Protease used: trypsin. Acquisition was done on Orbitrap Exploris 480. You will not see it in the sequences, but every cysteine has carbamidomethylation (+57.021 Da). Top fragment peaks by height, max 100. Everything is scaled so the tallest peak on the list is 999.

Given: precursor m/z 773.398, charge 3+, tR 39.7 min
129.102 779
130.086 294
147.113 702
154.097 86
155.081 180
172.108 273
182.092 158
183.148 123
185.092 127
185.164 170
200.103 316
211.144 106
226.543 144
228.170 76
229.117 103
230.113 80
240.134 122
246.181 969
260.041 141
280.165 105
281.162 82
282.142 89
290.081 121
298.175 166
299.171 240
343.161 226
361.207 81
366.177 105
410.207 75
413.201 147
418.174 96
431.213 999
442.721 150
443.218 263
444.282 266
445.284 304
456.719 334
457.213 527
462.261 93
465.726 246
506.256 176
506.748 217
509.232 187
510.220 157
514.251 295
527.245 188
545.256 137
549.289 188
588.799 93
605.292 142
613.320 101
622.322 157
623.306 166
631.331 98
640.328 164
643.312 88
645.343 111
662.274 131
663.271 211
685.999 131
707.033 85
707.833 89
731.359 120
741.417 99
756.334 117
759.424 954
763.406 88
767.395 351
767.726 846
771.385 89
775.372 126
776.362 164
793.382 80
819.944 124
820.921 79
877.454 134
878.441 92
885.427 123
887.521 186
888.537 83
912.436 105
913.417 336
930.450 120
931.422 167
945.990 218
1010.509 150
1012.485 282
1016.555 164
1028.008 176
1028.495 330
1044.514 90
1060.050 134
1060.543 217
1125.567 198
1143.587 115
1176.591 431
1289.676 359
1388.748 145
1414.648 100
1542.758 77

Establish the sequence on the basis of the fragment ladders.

The precursor is at m/z 773.398, its charge is 3+, and its neutral mass is 2317.172 Da.

y series, C-terminal residue first, counted from water plus a proton (19.018):
y1 147.113: +128.095 = K
y2 246.181: +99.068 = V
y3 361.207: +115.026 = D
y4 462.261: +101.054 = T
y5 549.289: +87.028 = S
y7 759.424: +210.135 = a gap, perhaps L/I + P
y8 887.521: +128.097 = K
y9 1016.555: +129.034 = E
y10 1176.591: +160.036 = C(+57.02)
y11 1289.676: +113.085 = L/I
y12 1388.748: +99.072 = V
MH+ exceeds the last y ion by 929.43, corresponding to a gap of unknown composition

b series, read from the N-terminus, beginning at a proton (1.007):
b2 200.103: +199.096 = a gap, perhaps A + Q
b3 299.171: +99.068 = V
b? 793.382: +494.211 = a gap of unknown composition
b? 930.450: +137.068 = H

Result: [gap 199.096]V[gap 494.211]HVLCEK[gap 210.135]STDVK, incomplete where a mass is shown. Any L could be I.

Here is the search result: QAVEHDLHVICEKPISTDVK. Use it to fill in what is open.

QA accounts for the 199.096 gap (calc. 199.096).
EHDL accounts for the 494.211 gap (calc. 494.213).
PI accounts for the 210.135 gap (calc. 210.137).
Calculated mass 2317.174 Da; observed 2317.172 Da.

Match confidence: 99%
Fragment matches: 246.181 is y2, 759.424 is y7, 767.726 is parent-NH3+++, 129.102 is y1-H2O, 147.113 is y1, 457.213 is b8-NH3++, 1176.591 is y10, 1289.676 is y11, 767.395 is parent-H2O+++, 913.417 is b8-NH3, 456.719 is b8-H2O++, 1028.495 is b18-NH3++, 200.103 is b2, 514.251 is PISTD internal, 130.086 is y1-NH3, 1012.485 is b9-NH3, 172.108 is a2, 465.726 is b8++, 299.171 is b3, 945.990 is y16++, 506.748 is b9-NH3++, 1060.543 is y18++ isotope, 663.271 is b6-NH3, 1125.567 is b10-NH3, 549.289 is y5, 887.521 is y8, 506.256 is b9-H2O++, 1028.008 is b18-H2O++, 298.175 is PIS internal, 1016.555 is y9, 776.362 is b7-NH3, 182.092 is b2-H2O, 1010.509 is y17++, 1388.748 is y12, 1060.050 is y18++, 877.454 is y15++, 775.372 is b7-H2O, 819.944 is y14++, 183.148 is PI-CO internal, 290.081 is CE internal, 930.450 is b8, 645.343 is y11++, 211.144 is PI internal, 280.165 is PIS-H2O internal, 912.436 is b8-H2O, 366.177 is VEH internal, 229.117 is VE internal, 613.320 is PISTDV internal, 1414.648 is b12-NH3, 741.417 is y7-H2O, 418.174 is CEK internal, 462.261 is y4, 588.799 is y10++, 771.385 is b13-H2O++, 282.142 is b3-NH3, 707.833 is b12-NH3++, 763.406 is y13++, 707.033 is y18+++, 281.162 is b3-H2O, 361.207 is y3, 793.382 is b7, 228.170 is y2-H2O, 410.207 is b4-H2O